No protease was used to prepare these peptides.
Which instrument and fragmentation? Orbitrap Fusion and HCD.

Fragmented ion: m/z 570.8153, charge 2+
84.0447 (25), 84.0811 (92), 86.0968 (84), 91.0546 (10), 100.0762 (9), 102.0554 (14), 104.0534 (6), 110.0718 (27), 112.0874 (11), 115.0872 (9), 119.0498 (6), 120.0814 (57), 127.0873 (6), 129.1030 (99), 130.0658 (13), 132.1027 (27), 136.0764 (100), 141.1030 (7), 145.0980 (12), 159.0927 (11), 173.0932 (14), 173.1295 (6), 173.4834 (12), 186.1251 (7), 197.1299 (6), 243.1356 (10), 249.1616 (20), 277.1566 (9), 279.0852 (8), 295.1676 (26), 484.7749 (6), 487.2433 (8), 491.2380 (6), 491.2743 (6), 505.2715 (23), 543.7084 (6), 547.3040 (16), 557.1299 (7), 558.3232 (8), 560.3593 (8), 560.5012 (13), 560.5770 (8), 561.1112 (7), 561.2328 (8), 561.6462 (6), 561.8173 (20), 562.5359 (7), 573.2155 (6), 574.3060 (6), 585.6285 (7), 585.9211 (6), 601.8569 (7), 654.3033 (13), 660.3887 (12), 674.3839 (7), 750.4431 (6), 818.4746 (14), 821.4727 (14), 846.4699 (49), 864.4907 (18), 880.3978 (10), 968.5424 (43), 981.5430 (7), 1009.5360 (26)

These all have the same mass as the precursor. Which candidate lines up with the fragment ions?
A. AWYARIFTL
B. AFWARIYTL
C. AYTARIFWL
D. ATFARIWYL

Candidate D: ATFARIWYL.

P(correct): 99%
Peaks accounted for:
86.10: immonium L/I
112.09: immonium R-NH3
120.08: immonium F
132.10: y1
136.08: immonium Y
145.10: a2
159.09: immonium W
173.09: b2
277.16: y2-H2O
295.17: y2
484.77: y7 2+
505.27: b8 2+
547.30: b5
561.82: p-H2O 2+
660.39: b6
750.44: y5
818.47: a7
821.47: y6
846.47: b7
968.54: y7
981.54: a8
1009.54: b8